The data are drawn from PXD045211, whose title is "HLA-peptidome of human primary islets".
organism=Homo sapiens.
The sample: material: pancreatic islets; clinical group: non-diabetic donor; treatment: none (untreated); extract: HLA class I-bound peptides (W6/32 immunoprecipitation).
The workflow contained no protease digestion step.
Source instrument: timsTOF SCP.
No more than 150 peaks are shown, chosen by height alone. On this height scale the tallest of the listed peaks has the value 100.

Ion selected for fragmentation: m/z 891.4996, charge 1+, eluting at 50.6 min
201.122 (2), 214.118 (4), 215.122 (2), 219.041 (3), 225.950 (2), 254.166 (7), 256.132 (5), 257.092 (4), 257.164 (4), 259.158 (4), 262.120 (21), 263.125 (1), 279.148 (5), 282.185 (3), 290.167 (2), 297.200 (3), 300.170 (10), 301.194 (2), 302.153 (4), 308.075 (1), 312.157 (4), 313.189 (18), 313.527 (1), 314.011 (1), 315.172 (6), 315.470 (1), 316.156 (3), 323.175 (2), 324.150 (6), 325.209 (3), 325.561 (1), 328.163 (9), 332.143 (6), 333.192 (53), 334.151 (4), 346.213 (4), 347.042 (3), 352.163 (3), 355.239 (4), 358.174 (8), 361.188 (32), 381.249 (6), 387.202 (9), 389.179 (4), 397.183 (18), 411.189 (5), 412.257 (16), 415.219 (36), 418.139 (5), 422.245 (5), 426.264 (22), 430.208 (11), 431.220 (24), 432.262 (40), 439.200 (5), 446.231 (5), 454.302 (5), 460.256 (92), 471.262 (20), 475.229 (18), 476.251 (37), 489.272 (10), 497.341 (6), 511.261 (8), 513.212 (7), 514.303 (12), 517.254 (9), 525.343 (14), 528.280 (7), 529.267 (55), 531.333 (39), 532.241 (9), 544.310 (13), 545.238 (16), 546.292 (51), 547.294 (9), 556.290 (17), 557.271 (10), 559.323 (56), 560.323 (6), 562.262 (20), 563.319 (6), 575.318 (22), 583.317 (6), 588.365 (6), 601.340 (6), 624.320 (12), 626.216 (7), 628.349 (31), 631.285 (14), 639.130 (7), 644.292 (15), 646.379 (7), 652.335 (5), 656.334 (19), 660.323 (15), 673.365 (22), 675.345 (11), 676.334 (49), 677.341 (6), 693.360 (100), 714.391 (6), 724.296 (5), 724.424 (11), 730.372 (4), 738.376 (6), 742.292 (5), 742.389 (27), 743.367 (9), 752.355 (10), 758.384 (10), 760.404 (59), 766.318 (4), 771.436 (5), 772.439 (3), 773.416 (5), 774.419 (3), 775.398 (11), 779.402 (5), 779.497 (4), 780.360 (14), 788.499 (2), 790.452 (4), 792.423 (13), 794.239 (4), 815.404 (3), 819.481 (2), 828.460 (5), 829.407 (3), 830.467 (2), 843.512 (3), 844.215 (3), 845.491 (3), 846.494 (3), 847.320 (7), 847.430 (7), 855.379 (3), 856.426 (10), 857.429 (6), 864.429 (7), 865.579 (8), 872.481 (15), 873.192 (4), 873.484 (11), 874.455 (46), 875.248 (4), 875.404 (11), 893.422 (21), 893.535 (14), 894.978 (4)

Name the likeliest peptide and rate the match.
1. VVFGGVNSI (confidence 99%)

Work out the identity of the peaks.
432.262	y4
489.272	y5
546.292	y6
693.360	y7
792.423	y8
346.213	b3
460.256	b5
559.323	b6
673.365	b7
760.404	b8
201.122	y2-H2O
315.172	y3-H2O
415.219	y4-NH3
471.262	y5-H2O
528.280	y6-H2O
529.267	y6-NH3
675.345	y7-H2O
676.334	y7-NH3
775.398	y8-NH3
656.334	b7-NH3
742.389	b8-H2O
743.367	b8-NH3
531.333	a6
874.455	precursor-NH3
214.118	int VN
262.120	int FGG
328.163	int GGVN
358.174	int GVNS
361.188	int VFGG
263.125	int FGG isotope
547.294	y6 isotope
560.323	b6 isotope
677.341	y7-NH3 isotope

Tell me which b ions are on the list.
b3, b5, b6, b7 and b8.

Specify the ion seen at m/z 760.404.
Assignment for m/z 760.404: b8, i.e. the first 8 residues (VVFGGVNS), charge 1+.

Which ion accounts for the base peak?
For m/z 693.360, the assignment is y7: the last 7 residues (FGGVNSI), charge 1+.